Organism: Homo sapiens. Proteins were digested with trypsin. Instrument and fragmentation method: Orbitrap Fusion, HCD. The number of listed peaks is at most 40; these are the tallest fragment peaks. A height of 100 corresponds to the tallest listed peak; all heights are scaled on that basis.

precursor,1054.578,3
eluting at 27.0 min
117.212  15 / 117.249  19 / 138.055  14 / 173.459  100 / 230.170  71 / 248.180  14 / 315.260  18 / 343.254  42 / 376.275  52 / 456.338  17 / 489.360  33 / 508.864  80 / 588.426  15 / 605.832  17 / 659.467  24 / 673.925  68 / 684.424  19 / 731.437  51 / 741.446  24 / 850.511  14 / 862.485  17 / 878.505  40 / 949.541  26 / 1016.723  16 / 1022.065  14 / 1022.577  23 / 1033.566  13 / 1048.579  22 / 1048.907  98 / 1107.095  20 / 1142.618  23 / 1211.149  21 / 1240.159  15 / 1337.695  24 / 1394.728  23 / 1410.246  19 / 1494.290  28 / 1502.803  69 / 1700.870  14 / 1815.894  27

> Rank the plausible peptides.
[TMT6plex]-ILNNGHAFNVEFDDSQDK[TMT6plex]AVLK[TMT6plex] (prob. 99%)

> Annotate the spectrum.
* 376.275 = y1
* 489.360 = y2
* 588.426 = y3
* 659.467 = y4
* 1016.723 = y5
* 508.864 = y5^2+
* 673.925 = y8^2+
* 731.437 = y9^2+
* 862.485 = y11^2+
* 1033.566 = y14^2+
* 1107.095 = y15^2+
* 1142.618 = y16^2+
* 1211.149 = y17^2+
* 1410.246 = y21^2+
* 343.254 = b1
* 456.338 = b2
* 684.424 = b4
* 741.446 = b5
* 878.505 = b6
* 949.541 = b7
* 605.832 = b9^2+
* 1700.870 = b13
* 1815.894 = b14
* 315.260 = a1
* 850.511 = a6
* 1048.579 = parent-H2O^3+
* 1048.907 = parent-NH3^3+
* 230.170 = cleaved tag

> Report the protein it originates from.
Carbonic anhydrase 2 (CA2, P00918), residues 59 to 80.

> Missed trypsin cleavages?
Missed cleavages: 1; C-terminal to K18.